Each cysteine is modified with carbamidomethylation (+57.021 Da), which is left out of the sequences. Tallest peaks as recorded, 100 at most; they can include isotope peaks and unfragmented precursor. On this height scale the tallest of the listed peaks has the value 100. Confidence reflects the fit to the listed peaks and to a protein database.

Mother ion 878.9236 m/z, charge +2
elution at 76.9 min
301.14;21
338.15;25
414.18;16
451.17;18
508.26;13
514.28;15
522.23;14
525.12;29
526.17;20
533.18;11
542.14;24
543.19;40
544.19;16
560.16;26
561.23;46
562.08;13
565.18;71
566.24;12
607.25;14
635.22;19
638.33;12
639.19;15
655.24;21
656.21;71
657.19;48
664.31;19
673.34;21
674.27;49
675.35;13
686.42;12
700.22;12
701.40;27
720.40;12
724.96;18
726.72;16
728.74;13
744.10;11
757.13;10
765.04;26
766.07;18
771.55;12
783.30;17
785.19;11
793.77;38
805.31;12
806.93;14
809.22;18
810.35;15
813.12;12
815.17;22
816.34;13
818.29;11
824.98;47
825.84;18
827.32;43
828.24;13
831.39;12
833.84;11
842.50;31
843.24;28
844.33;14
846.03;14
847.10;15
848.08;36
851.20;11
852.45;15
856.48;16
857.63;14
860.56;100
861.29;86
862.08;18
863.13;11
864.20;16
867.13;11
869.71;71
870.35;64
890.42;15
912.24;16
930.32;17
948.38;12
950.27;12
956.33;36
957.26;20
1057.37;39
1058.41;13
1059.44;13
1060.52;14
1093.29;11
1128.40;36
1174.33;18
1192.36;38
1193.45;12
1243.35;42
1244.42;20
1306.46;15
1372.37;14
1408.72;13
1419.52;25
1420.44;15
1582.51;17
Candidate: VATLEDATEM(+31.99)VNLYR
Reliability: 90%
Modifications: dioxidation on M10; Formula: C74H121N19O28S; Theoretical neutral mass: 1755.8349 Da; Mass error: -1.3 ppm; Cleavages seen: 11 of 14; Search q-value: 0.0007
Peak labels: y2 338.15 | y3 451.17 | b5 514.28 | y4 565.18 | y4 13C 566.24 | y5 664.31 | b7 700.22 | b8-H2O 783.30 | y13²⁺ 793.77 | y6 827.32 | y6 13C 828.24 | p-H2O²⁺ 869.71 | b9-H2O 912.24 | b9 930.32 | y7 956.33 | y7 13C 957.26 | y8 1057.37 | y8 13C 1058.41 | b10 1093.29 | y9 1128.40 | b11-H2O 1174.33 | b11 1192.36 | b11 13C 1193.45 | y10 1243.35 | y10 13C 1244.42 | b12 1306.46 | y11 1372.37 | b13 1419.52 | b13 13C 1420.44

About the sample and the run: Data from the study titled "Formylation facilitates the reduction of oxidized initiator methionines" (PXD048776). Sample: Escherichia coli. Experimental condition: method: C18 nanoLC, Orbitrap Fusion Lumos, positive mode, DDA CID. The digestion used trypsin. Dissociation method: CID. MS2 resolution: low (0.5 m/z tolerance).